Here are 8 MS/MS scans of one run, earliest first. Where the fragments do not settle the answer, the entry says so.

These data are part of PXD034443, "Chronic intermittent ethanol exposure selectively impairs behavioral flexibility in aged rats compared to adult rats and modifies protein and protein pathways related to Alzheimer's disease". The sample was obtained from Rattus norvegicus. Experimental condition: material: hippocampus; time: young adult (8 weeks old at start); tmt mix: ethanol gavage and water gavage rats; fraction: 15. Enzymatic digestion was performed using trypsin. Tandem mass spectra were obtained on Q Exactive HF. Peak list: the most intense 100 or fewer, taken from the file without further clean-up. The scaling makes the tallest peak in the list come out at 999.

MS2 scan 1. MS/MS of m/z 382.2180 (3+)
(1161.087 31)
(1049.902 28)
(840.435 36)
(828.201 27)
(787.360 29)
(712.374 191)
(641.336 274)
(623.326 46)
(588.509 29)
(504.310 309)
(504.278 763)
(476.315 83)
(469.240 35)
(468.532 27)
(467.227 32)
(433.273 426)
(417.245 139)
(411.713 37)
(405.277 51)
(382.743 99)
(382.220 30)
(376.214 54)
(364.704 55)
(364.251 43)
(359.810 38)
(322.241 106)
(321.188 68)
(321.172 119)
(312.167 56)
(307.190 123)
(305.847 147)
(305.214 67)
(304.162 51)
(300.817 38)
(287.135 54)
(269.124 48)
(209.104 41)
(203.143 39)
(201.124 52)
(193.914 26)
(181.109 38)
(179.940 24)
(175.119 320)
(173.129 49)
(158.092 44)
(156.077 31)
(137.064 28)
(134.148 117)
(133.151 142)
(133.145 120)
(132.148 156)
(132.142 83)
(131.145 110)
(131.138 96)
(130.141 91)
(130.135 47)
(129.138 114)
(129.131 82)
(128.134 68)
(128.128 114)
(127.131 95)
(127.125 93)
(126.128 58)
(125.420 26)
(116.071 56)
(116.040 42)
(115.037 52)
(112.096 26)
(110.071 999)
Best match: [+304.2071]-QAHSLER, 99%
Elemental formula: C42[13C]7H82N14[15N]2O15
Specificity: one end was not made by the enzyme
Peak annotations:
mz,ion
110.071,H immonium
504.278,y4
433.273,b1
175.119,y1
504.310,b2
641.336,y5
712.374,y6
132.148,reporter
133.151,reporter
417.245,y3
133.145,reporter
321.172,y5^2+
134.148,reporter
128.128,reporter
129.138,reporter
131.145,reporter
131.138,reporter
127.131,reporter
127.125,reporter
130.141,reporter
132.142,reporter
476.315,a2
129.131,reporter
321.188,b3^2+
128.134,reporter
305.214,intact tag
126.128,reporter
312.167,y5-18^2+
364.704,b4^2+
376.214,precursor-18^3+
287.135,y2-17
201.124,int SL
405.277,a1
304.162,y2
173.129,int SL-28
130.135,reporter
623.326,y5-18
158.092,y1-17
209.104,int AH
181.109,int AH-28
467.227,int HSLE
382.220,precursor^3+

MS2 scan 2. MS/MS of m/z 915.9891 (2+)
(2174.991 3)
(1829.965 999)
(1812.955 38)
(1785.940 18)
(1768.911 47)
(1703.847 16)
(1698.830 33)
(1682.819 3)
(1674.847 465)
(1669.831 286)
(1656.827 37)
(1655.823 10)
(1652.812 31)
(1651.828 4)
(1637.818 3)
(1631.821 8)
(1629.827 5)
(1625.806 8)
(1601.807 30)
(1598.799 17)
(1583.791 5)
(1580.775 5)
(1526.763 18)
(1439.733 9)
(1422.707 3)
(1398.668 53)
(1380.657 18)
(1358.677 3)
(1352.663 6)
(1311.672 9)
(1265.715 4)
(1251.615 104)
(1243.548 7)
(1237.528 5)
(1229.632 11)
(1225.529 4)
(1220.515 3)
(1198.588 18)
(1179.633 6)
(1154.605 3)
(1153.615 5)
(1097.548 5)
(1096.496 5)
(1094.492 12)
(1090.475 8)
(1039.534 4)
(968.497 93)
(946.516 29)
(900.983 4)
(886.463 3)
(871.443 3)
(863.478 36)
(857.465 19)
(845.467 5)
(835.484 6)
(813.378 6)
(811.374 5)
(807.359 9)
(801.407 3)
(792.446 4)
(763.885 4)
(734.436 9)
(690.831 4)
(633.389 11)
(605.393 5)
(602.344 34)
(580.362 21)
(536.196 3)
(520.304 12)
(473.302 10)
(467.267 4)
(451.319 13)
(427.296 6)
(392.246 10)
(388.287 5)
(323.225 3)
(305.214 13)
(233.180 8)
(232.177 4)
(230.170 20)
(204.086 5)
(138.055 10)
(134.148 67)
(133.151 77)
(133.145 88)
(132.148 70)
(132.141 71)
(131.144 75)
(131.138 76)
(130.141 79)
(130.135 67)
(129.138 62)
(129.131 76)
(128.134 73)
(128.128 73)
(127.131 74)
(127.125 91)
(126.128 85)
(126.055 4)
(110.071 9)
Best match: [+304.2071]-SQITEPGPDEK[+304.2071] + a sodium ion in place of a proton (+21.982 Da) (site open), 40%; else anything else, 60%
Peak annotations:
mz,ion
1251.615,b9
968.497,y6
127.125,reporter
133.145,reporter
126.128,reporter
130.141,reporter
133.151,reporter
131.138,reporter
129.131,reporter
131.144,reporter
127.131,reporter
128.128,reporter
128.134,reporter
132.141,reporter
132.148,reporter
134.148,reporter
130.135,reporter
129.138,reporter
863.478,b5
580.362,y2
1380.657,b10
1198.588,y8
451.319,y1
305.214,intact tag
520.304,b2
633.389,b3
392.246,b1
734.436,b4
1439.733,y10
1311.672,y9
1352.663,a10
835.484,a5
1097.548,y7
605.393,a3
845.467,b5-18
1422.707,y10-17
871.443,y5

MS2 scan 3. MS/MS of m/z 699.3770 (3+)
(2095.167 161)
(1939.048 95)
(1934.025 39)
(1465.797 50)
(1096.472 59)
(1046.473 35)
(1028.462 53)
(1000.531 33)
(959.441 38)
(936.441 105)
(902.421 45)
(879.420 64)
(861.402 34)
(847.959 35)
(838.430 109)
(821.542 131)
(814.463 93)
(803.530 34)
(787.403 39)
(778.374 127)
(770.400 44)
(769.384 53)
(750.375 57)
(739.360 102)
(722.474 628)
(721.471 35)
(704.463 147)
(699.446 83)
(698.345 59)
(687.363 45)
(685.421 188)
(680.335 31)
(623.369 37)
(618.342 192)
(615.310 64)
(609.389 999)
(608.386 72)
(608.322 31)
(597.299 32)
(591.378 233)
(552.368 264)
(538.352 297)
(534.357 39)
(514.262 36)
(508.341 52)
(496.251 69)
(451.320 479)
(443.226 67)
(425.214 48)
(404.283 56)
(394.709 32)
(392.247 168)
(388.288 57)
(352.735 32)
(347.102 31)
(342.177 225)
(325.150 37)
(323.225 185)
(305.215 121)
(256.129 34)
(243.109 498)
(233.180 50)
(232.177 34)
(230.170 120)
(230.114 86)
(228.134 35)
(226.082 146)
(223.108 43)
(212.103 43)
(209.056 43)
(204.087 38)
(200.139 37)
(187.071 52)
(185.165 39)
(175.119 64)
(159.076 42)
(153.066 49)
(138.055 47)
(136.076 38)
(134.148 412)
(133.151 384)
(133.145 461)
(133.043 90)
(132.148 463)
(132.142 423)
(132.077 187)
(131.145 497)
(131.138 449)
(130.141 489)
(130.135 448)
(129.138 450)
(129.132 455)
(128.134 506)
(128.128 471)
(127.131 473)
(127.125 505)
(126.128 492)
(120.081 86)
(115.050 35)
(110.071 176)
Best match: NQVTATTADGSTQVIGTK[+304.2071], 99%
Elemental formula: C81[13C]7H151N23[15N]2O33
Taxon: Rattus norvegicus
Peak annotations:
mz,ion
609.389,y3
722.474,y4
128.134,reporter
127.125,reporter
243.109,b2
131.145,reporter
126.128,reporter
130.141,reporter
451.320,y1
127.131,reporter
128.128,reporter
132.148,reporter
133.145,reporter
129.132,reporter
129.138,reporter
131.138,reporter
130.135,reporter
132.142,reporter
134.148,reporter
133.151,reporter
552.368,y2
591.378,y3-18
342.177,b3
704.463,y4-18
226.082,b2-17
821.542,y5
305.215,intact tag
230.114,int TQ
496.251,b5-18
443.226,b4
615.310,b6
769.384,b8-18
1028.462,b11-18
187.071,int AD
425.214,b4-18
902.421,b9
212.103,int TQ-18
159.076,int GT
534.357,y2-18
959.441,b10
200.139,int QV-28
325.150,b3-17
514.262,b5
1046.473,b11
228.134,int QV
803.530,y5-18
597.299,b6-18
352.735,y4-18^2+

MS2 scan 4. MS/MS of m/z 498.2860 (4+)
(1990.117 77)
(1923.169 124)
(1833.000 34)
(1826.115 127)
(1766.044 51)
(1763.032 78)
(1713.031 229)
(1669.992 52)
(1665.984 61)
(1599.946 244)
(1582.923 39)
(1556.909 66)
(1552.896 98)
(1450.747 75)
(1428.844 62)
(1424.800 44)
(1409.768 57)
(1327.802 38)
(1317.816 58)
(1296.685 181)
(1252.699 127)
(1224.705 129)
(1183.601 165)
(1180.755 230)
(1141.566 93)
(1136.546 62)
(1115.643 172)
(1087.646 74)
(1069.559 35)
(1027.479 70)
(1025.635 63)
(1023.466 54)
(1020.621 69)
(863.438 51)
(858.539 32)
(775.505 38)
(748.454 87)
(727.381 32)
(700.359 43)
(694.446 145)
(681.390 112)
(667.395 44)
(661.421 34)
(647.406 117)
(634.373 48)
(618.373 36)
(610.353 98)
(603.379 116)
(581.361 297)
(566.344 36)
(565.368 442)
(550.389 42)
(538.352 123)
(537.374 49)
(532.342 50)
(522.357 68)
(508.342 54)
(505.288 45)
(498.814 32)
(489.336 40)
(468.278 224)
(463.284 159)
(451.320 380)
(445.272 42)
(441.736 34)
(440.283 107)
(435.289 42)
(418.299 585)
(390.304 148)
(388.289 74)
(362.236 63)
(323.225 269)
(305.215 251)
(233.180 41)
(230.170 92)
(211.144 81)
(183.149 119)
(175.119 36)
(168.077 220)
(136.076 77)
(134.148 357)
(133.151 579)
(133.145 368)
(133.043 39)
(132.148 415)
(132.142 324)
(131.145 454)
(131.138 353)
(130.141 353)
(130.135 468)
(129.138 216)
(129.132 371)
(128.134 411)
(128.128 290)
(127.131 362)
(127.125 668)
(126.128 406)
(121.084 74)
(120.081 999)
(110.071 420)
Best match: unidentified

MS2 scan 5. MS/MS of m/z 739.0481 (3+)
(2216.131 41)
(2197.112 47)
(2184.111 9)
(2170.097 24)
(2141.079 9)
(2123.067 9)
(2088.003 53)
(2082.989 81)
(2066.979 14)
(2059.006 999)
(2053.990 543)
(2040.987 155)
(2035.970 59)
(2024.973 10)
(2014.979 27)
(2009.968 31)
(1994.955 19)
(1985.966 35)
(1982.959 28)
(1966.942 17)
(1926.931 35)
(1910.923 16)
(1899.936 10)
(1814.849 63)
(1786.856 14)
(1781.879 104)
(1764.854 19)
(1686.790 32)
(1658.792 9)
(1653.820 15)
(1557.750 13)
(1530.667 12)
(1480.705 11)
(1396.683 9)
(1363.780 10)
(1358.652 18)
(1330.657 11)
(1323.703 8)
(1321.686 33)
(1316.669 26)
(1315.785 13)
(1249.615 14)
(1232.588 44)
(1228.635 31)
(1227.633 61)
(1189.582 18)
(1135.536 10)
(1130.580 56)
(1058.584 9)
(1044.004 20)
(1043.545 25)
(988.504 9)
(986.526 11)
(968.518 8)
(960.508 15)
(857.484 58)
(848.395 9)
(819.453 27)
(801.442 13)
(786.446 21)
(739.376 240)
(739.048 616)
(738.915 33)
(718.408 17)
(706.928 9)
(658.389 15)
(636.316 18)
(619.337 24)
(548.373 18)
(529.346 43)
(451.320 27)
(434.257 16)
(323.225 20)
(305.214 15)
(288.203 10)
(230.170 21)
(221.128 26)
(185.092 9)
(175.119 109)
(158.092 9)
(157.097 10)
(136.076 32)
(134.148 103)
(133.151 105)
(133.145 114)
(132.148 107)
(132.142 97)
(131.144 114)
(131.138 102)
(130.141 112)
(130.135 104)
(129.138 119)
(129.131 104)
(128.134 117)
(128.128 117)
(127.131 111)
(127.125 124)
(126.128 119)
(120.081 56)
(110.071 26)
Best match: unidentified

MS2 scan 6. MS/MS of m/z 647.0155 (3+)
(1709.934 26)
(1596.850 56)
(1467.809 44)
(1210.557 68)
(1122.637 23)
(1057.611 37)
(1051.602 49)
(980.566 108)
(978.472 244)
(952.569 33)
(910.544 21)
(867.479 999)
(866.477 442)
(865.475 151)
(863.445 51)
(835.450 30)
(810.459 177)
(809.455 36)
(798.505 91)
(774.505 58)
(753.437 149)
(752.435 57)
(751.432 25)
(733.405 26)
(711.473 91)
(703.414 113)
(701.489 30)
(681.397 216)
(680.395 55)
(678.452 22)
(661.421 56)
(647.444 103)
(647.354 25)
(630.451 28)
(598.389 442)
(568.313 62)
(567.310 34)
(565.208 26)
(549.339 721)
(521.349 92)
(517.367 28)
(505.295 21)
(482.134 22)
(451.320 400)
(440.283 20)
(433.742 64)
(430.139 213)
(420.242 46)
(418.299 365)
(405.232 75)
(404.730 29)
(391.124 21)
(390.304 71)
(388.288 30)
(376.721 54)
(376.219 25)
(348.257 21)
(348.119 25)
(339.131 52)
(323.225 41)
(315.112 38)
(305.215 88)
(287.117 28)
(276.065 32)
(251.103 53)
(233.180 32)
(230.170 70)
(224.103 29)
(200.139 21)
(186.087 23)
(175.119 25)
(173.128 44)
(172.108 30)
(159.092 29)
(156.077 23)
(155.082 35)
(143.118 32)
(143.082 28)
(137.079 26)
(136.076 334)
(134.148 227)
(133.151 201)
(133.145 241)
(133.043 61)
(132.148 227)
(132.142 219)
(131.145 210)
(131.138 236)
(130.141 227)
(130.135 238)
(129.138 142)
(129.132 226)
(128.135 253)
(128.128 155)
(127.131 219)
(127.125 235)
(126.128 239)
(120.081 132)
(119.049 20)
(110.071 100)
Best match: [+304.2071]-LMPGC[+57.0215]DYSLFK[+304.2071], 99%
Elemental formula: C76[13C]14H141N15[15N]4O23S2
Specificity: one end was not made by the enzyme
Peak annotations:
mz,ion
549.339,b2
598.389,y2
451.320,y1
418.299,b1
136.076,Y immonium
128.135,reporter
978.472,b6
133.145,reporter
126.128,reporter
130.135,reporter
131.138,reporter
127.125,reporter
132.148,reporter
134.148,reporter
130.141,reporter
129.132,reporter
127.131,reporter
132.142,reporter
430.139,int PGC[+57.0215]D
131.145,reporter
133.151,reporter
128.128,reporter
129.138,reporter
120.081,F immonium
703.414,b4
521.349,a2
798.505,y4
711.473,y3
305.215,intact tag
390.304,a1
1210.557,b8-18
133.043,C(cam) immonium
863.445,b5
315.112,int PGC[+57.0215]
835.450,a5
137.079,Y immonium iso1

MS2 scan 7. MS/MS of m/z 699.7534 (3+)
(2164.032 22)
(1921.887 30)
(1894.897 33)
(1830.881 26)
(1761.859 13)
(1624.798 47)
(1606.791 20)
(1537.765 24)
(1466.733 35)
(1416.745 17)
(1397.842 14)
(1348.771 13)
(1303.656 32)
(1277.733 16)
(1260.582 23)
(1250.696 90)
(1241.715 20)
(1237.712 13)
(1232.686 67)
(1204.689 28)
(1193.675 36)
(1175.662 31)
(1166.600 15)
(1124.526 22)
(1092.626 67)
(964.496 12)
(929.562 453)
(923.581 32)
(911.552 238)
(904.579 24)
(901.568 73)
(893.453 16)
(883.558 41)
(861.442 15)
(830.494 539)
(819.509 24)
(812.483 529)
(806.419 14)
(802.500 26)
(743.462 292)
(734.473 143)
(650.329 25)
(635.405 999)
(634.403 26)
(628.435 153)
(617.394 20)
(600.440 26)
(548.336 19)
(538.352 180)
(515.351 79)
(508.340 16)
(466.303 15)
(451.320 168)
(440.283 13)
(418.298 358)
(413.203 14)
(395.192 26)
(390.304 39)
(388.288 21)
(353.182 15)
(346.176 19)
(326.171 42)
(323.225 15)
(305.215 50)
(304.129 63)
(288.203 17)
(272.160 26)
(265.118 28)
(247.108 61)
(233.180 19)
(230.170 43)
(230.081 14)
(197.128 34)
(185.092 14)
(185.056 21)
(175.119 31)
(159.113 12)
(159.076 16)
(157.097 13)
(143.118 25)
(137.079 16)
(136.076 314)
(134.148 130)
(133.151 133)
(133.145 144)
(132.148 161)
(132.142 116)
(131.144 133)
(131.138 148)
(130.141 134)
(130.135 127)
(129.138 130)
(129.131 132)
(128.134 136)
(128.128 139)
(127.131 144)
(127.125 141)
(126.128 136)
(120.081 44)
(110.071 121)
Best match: [+304.2071]-LPIN[+0.9840]SVYTGIVPSK[+304.2071], 99%
Elemental formula: C85[13C]14H163N17[15N]4O27
Taxon: Rattus norvegicus
Peak annotations:
mz,ion
635.405,y3
830.494,b5
812.483,b5-18
929.562,b6
418.298,b1
136.076,Y immonium
743.462,b4
911.552,b6-18
538.352,y2
451.320,y1
132.148,reporter
628.435,b3
131.138,reporter
127.131,reporter
133.145,reporter
734.473,y4
127.125,reporter
128.128,reporter
126.128,reporter
128.134,reporter
130.141,reporter
131.144,reporter
133.151,reporter
129.131,reporter
134.148,reporter
129.138,reporter
130.135,reporter
132.142,reporter
1250.696,b9
515.351,b2
901.568,a6
1092.626,b7
1232.686,b9-18
247.108,int YT-18
305.215,intact tag
326.171,int PIN[+0.9840]
390.304,a1
1193.675,b8
197.128,int VP
1175.662,b8-18
265.118,int YT
802.500,a5
272.160,int TGI
600.440,a3
904.579,y6
617.394,y3-18
137.079,Y immonium iso1
159.076,int TG
413.203,int PIN[+0.9840]S
185.092,int PS
157.097,int PS-28

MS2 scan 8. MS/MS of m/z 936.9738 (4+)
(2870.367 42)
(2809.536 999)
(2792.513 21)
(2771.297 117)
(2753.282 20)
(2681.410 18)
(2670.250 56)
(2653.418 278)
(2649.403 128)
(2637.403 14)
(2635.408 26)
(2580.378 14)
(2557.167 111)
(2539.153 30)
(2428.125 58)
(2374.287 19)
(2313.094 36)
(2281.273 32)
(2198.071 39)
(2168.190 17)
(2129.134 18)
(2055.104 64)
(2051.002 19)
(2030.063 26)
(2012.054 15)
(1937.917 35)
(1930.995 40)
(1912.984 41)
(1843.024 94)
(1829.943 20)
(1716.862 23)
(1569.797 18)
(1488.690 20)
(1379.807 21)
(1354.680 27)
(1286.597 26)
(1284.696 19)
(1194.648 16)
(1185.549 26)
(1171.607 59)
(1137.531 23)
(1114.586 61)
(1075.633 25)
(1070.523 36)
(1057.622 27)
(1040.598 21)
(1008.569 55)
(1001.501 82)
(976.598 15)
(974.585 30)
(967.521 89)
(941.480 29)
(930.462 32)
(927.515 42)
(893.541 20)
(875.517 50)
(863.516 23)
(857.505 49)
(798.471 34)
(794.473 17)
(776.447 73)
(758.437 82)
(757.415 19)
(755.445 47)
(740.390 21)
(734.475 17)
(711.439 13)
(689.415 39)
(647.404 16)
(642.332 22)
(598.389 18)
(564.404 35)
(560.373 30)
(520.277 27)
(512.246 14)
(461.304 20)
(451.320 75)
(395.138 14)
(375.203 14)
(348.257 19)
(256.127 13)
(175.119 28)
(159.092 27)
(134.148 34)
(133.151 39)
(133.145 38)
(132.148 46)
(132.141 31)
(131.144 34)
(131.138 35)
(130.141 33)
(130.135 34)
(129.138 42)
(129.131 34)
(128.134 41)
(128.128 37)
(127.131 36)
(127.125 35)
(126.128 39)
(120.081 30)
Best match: [+304.2071]-GVVESVVTIEDDFITVVQTTTDEGELGSHSVR with a sodium ion in place of a proton (+21.982 Da); the site is not settled, 90%
Taxon: Rattus norvegicus
Peak annotations:
mz,ion
2771.297,y25
2557.167,y23
758.437,b5-18
776.447,b5
2428.125,y22
2670.250,y24
875.517,b6
857.505,b6-18
132.148,reporter
129.138,reporter
2870.367,y26
128.134,reporter
1912.984,b15-18
1930.995,b15
126.128,reporter
133.151,reporter
689.415,b4
133.145,reporter
128.128,reporter
127.131,reporter
1070.523,y10
2313.094,y21
131.138,reporter
127.125,reporter
129.131,reporter
134.148,reporter
130.135,reporter
131.144,reporter
130.141,reporter
132.141,reporter
560.373,b3
974.585,b7
120.081,F immonium
2539.153,y23-18
941.480,y9
175.119,y1
1057.622,b8-18
1185.549,y11
1286.597,y12
2030.063,b16
1075.633,b8
1716.862,b13
642.332,y6
1488.690,y14
1829.943,b14
2753.282,y25-18
461.304,b2
2129.134,b17
1569.797,b12
2012.054,b16-18